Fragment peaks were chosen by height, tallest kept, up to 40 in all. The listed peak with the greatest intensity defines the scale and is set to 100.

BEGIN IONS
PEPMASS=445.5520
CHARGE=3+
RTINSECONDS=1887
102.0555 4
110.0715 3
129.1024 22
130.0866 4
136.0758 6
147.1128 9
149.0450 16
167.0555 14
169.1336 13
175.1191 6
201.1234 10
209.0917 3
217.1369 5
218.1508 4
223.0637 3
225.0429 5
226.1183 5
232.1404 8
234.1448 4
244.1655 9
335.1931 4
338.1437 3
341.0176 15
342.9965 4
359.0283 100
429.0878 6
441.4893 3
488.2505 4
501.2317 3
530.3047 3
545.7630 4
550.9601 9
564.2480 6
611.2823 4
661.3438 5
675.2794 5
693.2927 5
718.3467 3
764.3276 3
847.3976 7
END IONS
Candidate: LMDKENVC[+57.0215]TPK
Probability: 90%
PTMs: carbamidomethylation on C8
Molecular formula: C55H95N15O19S2
Monoisotopic mass: 1333.6370 Da
From protein: Maternal embryonic leucine zipper kinase (Melk, Q61846)
Residues: 412-422
Species: Mus musculus
Precursor neutral mass: 1333.634 Da
Labelled peaks:
  129.1024 y1-H2O
  244.1655 y2
  147.1128 y1
  847.3976 y7
  217.1369 a2
  102.0555 Imm-E
  611.2823 y10^2
  488.2505 b4
  130.0866 y1-NH3
  545.7630 y9^2

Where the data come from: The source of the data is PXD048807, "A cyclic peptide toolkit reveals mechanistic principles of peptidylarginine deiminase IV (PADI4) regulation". The sample analysed here came from Mus musculus. Experimental condition: strain: E14 mouse embryonic stem cells; material: cell lysate; genotype: stable expression of human PADI4; extract: cyclic peptide pull-down. Protease used: trypsin. Peptides were fragmented with HCD and the spectra were recorded on Q Exactive.